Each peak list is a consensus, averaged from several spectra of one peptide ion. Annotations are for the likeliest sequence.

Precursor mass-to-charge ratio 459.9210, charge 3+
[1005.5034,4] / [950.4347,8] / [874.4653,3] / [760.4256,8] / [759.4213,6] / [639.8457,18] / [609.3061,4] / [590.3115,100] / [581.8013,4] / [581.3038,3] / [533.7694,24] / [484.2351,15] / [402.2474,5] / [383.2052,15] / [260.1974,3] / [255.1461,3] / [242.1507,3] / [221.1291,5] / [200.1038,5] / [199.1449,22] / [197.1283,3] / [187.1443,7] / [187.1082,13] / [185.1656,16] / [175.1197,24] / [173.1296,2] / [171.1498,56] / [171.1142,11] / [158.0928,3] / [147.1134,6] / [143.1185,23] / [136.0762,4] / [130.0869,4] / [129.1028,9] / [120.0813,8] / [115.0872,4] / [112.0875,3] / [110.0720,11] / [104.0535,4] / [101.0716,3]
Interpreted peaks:
112.09 imm R-NH3
120.08 imm F
158.09 y1-NH3
171.15 a2
175.12 y1
187.11 int VS
199.14 b2
383.21 y6^2
484.24 y8^2
533.77 y9^2
581.30 y10-H2O^2
581.80 y10-NH3^2
590.31 y10^2
609.31 y5
639.85 y11^2
950.43 y8-NH3
Putative peptide: VVLVSDRFTGER, 99%
Chemical formula: C60H100N18O19 | Monoisotopic mass: 1376.7412 Da | Bond coverage: 7 of 11

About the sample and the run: Species: Escherichia coli. Fragmentation method: HCD.